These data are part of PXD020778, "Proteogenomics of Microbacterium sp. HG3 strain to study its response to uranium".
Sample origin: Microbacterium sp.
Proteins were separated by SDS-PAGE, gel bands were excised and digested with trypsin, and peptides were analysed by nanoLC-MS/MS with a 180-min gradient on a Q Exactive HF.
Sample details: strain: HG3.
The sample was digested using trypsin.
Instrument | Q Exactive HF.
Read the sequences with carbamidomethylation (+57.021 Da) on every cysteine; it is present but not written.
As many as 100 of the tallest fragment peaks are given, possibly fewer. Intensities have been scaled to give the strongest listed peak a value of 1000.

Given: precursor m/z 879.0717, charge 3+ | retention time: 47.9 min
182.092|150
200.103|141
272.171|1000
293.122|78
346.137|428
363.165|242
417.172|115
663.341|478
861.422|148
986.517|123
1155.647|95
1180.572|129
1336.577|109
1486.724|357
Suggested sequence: QAYASSWCLSSDVGHSVHPNYAAK
Reliability: 60%
Not ruled out: something else (40%)
Neutral mass: 2634.193 Da
Ion assignments:
- 182.092: b2-H2O
- 200.103: b2
- 346.137: b3-NH3
- 363.165: b3
- 417.172: b4-NH3
- 663.341: y6
- 986.517: y9
- 1180.572: y11